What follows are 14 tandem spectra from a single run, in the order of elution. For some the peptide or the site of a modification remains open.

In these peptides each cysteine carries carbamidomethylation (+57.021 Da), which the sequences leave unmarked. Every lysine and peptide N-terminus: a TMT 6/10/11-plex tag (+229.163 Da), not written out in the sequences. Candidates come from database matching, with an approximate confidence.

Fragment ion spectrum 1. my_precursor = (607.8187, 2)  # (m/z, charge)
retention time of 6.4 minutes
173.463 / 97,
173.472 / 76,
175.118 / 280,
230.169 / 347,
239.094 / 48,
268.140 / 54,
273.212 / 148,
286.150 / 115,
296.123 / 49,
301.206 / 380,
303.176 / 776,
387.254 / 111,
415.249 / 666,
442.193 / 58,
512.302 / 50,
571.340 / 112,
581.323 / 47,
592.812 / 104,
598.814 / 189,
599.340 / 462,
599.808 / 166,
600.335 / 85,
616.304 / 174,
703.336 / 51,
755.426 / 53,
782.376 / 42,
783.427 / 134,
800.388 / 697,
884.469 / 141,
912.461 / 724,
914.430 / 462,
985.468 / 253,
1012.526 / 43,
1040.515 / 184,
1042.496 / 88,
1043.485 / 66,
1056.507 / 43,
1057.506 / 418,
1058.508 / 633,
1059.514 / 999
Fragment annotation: y1 = 175.118; y2 = 303.176; y5 = 616.304; y6 = 703.336; y7 = 800.388; y8 = 914.430; b1 = 301.206; b2 = 415.249; b3 = 512.302; b4 = 599.340; b7 = 912.461; b8 = 1040.515; y2-NH3 = 286.150; y7-H2O = 782.376; b4-H2O = 581.323; a1 = 273.212; a2 = 387.254; a4 = 571.340; a7 = 884.469; a8 = 1012.526; precursor-H2O^2 = 598.814; int. PSEQ = 442.193; cleaved tag = 230.169
Top candidate: ANPSPSEQR
Assignment confidence: 99%
Modified residues: only the fixed ones
Theoretical neutral mass: 1213.6254 Da
Bonds covered: 6 of 8
Residues the ladder does not order: P5-E7

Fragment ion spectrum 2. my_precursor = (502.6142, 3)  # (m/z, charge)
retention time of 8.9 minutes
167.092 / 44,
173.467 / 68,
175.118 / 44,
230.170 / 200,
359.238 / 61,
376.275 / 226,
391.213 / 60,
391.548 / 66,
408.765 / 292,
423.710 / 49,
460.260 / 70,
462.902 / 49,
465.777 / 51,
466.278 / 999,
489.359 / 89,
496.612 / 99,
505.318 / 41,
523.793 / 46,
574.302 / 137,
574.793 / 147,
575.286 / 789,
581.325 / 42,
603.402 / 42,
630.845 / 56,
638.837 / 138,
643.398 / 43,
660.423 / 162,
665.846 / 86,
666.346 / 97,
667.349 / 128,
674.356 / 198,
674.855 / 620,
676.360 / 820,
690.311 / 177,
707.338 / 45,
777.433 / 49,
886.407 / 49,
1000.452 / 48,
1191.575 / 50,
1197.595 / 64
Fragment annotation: y1 = 376.275; y2 = 489.359; y3 = 603.402; y4 = 660.423; y5^2 = 408.765; y6^2 = 466.278; y7^2 = 523.793; b2 = 460.260; b3 = 575.286; b4 = 690.311; b5^2 = 423.710; y4-NH3 = 643.398; b6-NH3 = 886.407; b7-NH3 = 1000.452; precursor-H2O^3 = 496.612; cleaved tag = 230.170
Top candidate: TEDDRGNLK
Assignment confidence: 99%
Modified residues: only the fixed ones
Theoretical neutral mass: 1504.8251 Da
Bonds covered: 7 of 8
Residues the ladder does not order: T1-E2

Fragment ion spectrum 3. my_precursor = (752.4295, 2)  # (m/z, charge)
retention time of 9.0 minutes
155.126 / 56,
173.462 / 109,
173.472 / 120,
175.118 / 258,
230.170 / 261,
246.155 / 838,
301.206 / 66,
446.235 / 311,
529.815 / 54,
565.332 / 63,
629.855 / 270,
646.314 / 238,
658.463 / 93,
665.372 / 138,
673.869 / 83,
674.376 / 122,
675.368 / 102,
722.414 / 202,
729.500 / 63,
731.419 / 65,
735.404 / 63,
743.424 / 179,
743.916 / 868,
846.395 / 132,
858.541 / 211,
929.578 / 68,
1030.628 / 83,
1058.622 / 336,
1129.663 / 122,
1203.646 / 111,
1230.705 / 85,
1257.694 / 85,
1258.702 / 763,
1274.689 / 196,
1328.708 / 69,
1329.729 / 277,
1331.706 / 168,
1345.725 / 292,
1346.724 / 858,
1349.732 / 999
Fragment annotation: y1 = 175.118; y2 = 246.155; y4 = 446.235; y6 = 646.314; y8 = 846.395; y9 = 1203.646; b1 = 301.206; b2 = 658.463; b3 = 729.500; b4 = 858.541; b5 = 929.578; b6 = 1058.622; b6^2 = 529.815; b7 = 1129.663; b7^2 = 565.332; b8 = 1258.702; b8^2 = 629.855; b9 = 1329.729; b9^2 = 665.372; a6 = 1030.628; a8 = 1230.705; precursor-H2O^2 = 743.424; precursor-NH3^2 = 743.916; cleaved tag = 230.170
Top candidate: AKAEAEAEAR
Assignment confidence: 99%
Modified residues: only the fixed ones
Theoretical neutral mass: 1502.8459 Da
Bonds covered: 9 of 9
Residues the ladder does not order: none

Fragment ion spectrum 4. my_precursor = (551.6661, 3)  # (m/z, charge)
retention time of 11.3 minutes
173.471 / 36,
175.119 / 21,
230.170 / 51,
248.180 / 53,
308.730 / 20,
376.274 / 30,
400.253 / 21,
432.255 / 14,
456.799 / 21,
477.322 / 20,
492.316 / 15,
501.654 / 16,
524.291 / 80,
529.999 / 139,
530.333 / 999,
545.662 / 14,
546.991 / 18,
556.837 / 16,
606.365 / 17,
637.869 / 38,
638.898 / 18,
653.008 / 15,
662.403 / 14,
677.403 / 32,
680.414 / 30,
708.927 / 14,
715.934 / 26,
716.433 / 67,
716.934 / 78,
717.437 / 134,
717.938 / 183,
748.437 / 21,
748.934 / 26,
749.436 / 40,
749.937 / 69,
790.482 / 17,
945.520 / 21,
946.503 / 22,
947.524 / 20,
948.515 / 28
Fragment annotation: y1 = 376.274; y2 = 477.322; y3 = 606.365; y4 = 677.403; y5 = 790.482; y7^2 = 638.898; b3^2 = 432.255; b2-NH3 = 717.437; precursor-CH4SO^3 = 530.333; precursor-H2O^3 = 545.662; cleaved tag = 230.170
Top candidate: M(ox)KEIAETK
Assignment confidence: 90%
Modified residues: oxidation on M1
Theoretical neutral mass: 1651.9787 Da
Bonds covered: 6 of 7
Residues the ladder does not order: K2-E3

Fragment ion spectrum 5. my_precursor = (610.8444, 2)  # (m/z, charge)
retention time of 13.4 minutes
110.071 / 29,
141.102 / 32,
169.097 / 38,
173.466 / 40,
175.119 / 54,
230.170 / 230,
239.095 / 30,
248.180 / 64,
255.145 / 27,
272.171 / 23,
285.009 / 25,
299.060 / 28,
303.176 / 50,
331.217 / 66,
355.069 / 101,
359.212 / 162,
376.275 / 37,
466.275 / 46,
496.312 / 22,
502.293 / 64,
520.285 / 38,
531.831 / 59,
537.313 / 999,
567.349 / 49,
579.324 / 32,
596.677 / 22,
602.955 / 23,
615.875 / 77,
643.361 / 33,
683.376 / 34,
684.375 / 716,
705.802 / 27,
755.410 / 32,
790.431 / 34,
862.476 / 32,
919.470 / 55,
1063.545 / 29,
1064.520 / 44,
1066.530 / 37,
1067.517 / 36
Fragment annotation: y1 = 175.119; y2 = 272.171; y8 = 862.476; b1 = 359.212; y2-NH3 = 255.145; a1 = 331.217; cleaved tag = 230.170
Top candidate: EPTPPPTPR
Assignment confidence: 50%

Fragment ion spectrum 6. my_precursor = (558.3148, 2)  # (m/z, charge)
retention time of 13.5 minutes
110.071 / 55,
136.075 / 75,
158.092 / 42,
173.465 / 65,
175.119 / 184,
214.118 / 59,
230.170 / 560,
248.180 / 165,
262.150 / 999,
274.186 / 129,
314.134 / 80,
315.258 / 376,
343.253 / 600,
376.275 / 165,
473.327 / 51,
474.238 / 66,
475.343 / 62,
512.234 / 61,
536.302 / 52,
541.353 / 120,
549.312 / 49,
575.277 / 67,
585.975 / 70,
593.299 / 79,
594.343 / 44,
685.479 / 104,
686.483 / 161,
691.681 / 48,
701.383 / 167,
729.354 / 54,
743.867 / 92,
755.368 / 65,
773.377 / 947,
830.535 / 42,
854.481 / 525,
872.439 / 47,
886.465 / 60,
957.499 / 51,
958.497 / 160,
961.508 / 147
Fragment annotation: y1 = 175.119; y2 = 262.150; y5 = 575.277; y7 = 773.377; b1 = 343.253; b3 = 541.353; b6 = 854.481; y1-NH3 = 158.092; y7-H2O = 755.368; a1 = 315.258; precursor-H2O^2 = 549.312; int. PTD = 314.134; int. PTPTD = 512.234; cleaved tag = 230.170
Top candidate: IPTPTDSR
Assignment confidence: 55%

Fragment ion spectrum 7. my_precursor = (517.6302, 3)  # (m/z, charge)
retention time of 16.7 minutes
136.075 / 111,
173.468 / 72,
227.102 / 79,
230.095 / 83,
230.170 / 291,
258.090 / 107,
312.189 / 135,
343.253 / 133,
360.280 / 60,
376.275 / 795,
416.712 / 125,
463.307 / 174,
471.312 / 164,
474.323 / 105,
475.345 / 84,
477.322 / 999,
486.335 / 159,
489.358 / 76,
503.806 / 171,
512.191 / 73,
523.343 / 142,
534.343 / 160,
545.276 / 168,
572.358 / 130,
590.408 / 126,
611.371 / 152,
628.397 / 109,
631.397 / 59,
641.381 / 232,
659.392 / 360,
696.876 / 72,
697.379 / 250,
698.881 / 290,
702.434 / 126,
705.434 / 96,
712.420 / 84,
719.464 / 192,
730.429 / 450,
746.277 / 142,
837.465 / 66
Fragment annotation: y1 = 376.275; y2 = 523.343; y4 = 719.464; y6^2 = 503.806; b3 = 545.276; b5^2 = 416.712; y4-NH3 = 702.434; cleaved tag = 230.170
Top candidate: EGEMRPVFK
Assignment confidence: 65%
Probable second peptide in the scan: LQTSAPCGGGTTDITK (4+, m/z 517.03): b2 = 471.312; y2 = 477.322; b3 = 572.358; y3 = 590.408; b4 = 659.392; y4 = 705.434; b5 = 730.429

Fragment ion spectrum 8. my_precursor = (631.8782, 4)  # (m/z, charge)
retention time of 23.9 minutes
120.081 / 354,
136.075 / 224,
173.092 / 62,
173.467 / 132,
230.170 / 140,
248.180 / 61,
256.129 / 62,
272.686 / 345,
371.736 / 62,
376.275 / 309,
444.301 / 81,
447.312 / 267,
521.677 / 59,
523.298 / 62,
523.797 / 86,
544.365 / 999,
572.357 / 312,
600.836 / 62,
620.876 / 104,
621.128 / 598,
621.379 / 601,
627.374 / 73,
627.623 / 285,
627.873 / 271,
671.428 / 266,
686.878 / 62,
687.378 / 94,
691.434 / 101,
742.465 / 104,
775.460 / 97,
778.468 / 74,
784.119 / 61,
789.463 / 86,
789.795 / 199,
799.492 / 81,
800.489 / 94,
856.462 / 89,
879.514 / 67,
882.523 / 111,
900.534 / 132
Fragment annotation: nothing assigned
Top candidate: not identified

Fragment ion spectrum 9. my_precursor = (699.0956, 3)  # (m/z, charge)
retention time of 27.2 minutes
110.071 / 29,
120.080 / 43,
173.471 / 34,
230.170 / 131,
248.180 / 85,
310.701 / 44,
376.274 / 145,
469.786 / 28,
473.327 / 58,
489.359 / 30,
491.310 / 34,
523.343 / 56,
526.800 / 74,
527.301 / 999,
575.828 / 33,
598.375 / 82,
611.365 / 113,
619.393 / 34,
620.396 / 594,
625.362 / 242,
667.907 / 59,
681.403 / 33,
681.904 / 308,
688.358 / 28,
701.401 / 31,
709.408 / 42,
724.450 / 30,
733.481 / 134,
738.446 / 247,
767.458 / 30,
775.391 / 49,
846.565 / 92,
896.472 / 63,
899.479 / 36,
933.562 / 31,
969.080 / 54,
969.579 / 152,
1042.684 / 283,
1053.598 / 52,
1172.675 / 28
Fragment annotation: y1 = 376.274; y2 = 523.343; y3 = 620.396; y3^2 = 310.701; y4 = 733.481; y5 = 846.565; y7 = 1042.684; b4^2 = 469.786; b5 = 1053.598; b5^2 = 527.301; b6^2 = 575.828; b7^2 = 625.362; b8^2 = 681.904; b9^2 = 738.446; immonium F = 120.080; cleaved tag = 230.170
Top candidate: SYTKDPVLLPFK
Assignment confidence: 99%
Modified residues: only the fixed ones
Theoretical neutral mass: 2094.2697 Da
Bonds covered: 8 of 11
Residues the ladder does not order: S1-K4

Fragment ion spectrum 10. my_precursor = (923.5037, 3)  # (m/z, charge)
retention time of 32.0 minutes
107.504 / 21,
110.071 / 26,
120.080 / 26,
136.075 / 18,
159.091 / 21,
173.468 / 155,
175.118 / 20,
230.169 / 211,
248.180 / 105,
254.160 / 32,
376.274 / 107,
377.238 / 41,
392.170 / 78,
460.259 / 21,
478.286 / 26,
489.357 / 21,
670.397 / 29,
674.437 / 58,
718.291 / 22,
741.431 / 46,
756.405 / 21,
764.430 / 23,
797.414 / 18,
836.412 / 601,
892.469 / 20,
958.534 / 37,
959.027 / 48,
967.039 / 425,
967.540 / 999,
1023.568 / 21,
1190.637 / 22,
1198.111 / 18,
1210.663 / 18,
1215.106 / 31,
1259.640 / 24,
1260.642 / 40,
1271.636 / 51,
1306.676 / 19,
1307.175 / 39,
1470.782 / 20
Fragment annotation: y1 = 376.274; y2 = 489.357; y4 = 674.437; y7 = 1023.568; y15^2 = 967.039; b1 = 377.238; b2 = 478.286; b5 = 836.412; y6-NH3^2 = 460.259; y15-NH3^2 = 958.534; immonium F = 120.080; immonium Y = 136.075; immonium W = 159.091; cleaved tag = 230.169
Top candidate: FTWGDPRPLPYSVSFDNALK
Assignment confidence: 75%

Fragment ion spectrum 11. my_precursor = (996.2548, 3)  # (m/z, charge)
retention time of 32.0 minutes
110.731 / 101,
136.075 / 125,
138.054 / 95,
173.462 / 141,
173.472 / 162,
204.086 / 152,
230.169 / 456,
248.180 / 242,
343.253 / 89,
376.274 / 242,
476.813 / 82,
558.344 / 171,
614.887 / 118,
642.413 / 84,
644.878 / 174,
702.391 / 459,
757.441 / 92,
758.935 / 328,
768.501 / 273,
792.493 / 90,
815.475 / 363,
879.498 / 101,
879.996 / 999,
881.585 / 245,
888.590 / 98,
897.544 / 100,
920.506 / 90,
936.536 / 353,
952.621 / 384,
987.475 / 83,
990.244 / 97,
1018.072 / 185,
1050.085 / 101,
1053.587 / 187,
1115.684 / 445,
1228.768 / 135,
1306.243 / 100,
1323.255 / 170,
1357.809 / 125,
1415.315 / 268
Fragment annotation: nothing assigned
Top candidate: unassigned

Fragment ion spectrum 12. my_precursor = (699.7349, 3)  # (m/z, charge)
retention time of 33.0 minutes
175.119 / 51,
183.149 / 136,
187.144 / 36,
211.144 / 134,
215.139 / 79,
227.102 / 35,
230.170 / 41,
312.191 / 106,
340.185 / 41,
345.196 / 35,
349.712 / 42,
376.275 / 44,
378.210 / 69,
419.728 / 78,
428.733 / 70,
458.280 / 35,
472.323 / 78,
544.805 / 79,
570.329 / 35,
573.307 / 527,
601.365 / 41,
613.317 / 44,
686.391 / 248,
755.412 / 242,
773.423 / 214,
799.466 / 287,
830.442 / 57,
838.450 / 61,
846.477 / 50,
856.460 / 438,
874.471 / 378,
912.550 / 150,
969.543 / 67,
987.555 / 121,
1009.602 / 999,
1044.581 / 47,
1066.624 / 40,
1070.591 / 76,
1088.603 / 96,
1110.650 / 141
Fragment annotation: y1 = 175.119; y4 = 472.323; y5 = 601.365; y6^2 = 349.712; y7 = 799.466; y8 = 912.550; y9 = 1009.602; y10 = 1110.650; b1 = 345.196; b2 = 458.280; b3 = 573.307; b4 = 686.391; b5 = 773.423; b6 = 874.471; b7 = 987.555; b8 = 1088.603; b5-H2O = 755.412; b6-H2O = 856.460; b7-H2O = 969.543; b8-H2O = 1070.591; a6 = 846.477; int. PL-CO = 183.149; int. TL-CO = 187.144; int. PL = 211.144; int. TL = 215.139; int. PE = 227.102; int. LTP = 312.191; int. PEI = 340.185; cleaved tag = 230.170
Top candidate: DLDISTLTPLTPEIIAR
Assignment confidence: 99%
Modified residues: only the fixed ones
Theoretical neutral mass: 2096.1932 Da
Bonds covered: 14 of 16
Residues the ladder does not order: I14-A16

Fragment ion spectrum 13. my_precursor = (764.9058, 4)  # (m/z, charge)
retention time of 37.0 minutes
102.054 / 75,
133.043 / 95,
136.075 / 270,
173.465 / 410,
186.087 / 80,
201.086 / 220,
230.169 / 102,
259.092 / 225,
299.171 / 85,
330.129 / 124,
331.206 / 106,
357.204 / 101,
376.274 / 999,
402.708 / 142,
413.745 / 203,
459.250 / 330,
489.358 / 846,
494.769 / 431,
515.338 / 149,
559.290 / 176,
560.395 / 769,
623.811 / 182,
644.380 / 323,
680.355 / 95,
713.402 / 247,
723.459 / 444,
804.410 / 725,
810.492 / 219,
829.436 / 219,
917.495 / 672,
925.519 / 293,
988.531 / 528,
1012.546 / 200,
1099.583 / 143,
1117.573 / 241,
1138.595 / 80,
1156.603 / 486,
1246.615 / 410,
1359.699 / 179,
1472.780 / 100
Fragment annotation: nothing assigned
Top candidate: no confident match

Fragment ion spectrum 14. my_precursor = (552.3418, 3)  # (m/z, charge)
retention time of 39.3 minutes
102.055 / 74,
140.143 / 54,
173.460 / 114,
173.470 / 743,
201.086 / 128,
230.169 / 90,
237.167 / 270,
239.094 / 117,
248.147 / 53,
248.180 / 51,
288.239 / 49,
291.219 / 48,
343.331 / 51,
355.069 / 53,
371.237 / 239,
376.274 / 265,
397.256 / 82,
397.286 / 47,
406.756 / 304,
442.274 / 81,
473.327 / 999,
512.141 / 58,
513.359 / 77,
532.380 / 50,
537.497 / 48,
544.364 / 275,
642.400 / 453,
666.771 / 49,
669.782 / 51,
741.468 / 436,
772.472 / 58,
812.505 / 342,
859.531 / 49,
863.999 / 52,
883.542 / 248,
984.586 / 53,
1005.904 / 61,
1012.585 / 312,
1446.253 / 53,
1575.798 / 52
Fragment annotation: y1 = 376.274; y2 = 473.327; y2^2 = 237.167; y3 = 544.364; y5 = 772.472; b3 = 513.359; b4 = 642.400; b5 = 741.468; b6 = 812.505; b7 = 883.542; b8 = 1012.585; a8 = 984.586; int. AE = 201.086; immonium E = 102.055; cleaved tag = 230.169
Top candidate: GLIEVAAEVAPK
Assignment confidence: 99%
Modified residues: only the fixed ones
Theoretical neutral mass: 1654.0071 Da
Bonds covered: 9 of 11
Residues the ladder does not order: G1-I3

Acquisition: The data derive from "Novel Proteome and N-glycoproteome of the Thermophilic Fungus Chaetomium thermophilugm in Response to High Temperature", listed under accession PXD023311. Sample from Thermochaetoides thermophila. Sample conditions: strain: CGMCC 3.17990; material: mycelium; medium: CCM medium; time: 3 days growth; temperature: 30, 50 and 55 °C mixed in one TMT set; fraction: 5. The digesting enzyme was trypsin. Fragmentation: HCD; instrument: Q Exactive Plus.